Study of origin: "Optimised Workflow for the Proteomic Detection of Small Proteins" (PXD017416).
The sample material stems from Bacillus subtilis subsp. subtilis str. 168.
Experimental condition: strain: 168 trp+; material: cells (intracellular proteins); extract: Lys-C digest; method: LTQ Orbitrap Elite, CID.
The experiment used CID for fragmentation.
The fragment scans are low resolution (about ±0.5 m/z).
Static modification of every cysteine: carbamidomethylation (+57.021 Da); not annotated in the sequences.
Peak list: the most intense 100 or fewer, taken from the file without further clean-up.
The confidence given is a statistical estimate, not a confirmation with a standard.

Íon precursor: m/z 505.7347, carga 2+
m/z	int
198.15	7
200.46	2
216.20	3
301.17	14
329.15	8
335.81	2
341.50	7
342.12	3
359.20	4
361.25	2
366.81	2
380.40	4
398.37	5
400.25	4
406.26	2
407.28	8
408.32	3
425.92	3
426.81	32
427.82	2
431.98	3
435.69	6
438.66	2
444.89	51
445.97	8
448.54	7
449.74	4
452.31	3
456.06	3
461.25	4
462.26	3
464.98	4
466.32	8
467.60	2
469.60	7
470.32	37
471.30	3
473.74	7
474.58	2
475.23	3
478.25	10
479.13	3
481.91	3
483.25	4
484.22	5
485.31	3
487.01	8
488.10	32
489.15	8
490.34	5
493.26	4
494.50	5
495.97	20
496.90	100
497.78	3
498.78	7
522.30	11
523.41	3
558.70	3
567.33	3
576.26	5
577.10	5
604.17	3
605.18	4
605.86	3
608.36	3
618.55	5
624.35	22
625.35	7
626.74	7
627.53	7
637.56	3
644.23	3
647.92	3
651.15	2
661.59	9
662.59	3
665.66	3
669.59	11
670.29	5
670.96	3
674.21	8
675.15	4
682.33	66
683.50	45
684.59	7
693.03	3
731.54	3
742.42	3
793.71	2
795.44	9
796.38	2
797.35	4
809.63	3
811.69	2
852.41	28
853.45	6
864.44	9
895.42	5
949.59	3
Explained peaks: y3 +M(+15.99)IK at 407.28 | y4 +D at 522.30 | y5 +C at 682.33 | y6 +L at 795.44 | y7 +G at 852.41 | y7^2 at 426.81 | y8^2 +S at 470.32 | b3 +ASG at 216.20 | b4 +L at 329.15 | b8 at 864.44 | b3-H2O at 198.15 | a4 at 301.17 | parent-H2O^2 at 496.90 | y3 iso1 at 408.32 | y4 iso1 at 523.41 | y6 iso1 at 796.38 | y7 iso1 at 853.45
Potential peptides:
#1 ASGLCDM(+15.99)IK [99%]
Mods: oxidation on M7
Monoisotopic mass: 1009.4573 Da
From protein: Thiazole synthase (thiG, O31618)
Position in protein: 90-98
Precursor neutral mass: 1009.455 Da
Residues the ladder does not order: M7-I8